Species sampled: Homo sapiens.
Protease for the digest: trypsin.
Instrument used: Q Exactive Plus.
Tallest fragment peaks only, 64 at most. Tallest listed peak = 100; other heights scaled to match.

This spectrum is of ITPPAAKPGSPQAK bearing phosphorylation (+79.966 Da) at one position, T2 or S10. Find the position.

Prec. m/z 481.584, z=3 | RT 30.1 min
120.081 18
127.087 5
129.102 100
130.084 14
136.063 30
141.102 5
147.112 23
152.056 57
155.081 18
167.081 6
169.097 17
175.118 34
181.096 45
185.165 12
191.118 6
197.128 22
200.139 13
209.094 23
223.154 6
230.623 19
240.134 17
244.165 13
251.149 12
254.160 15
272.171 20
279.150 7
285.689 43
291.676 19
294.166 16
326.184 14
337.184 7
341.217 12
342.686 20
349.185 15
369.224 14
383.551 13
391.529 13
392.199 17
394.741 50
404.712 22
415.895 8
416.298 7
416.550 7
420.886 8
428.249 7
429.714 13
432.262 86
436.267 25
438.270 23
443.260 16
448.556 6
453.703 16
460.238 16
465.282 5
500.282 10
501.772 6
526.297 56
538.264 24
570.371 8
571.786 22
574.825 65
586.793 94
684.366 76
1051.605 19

Result: site T2, IT[Phospho]PPAAKPGSPQAK. Checked against y11^2 at 526.297, y12^2 at 574.825 and y7 at 684.366: T2 fits, no fit for S10.

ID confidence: 99%
Ion assignments:
129.102 → y1-H2O
130.084 → y1-NH3
147.112 → y1
197.128 → b2-H3PO4
200.139 → y2-H2O
240.134 → PAA internal
337.184 → PPAA internal
342.686 → y7^2
383.551 → y12^3
443.260 → y4
465.282 → PPAAK internal
500.282 → b11-H3PO4^2
526.297 → y11^2
538.264 → PGSPQA internal
574.825 → y12^2
684.366 → y7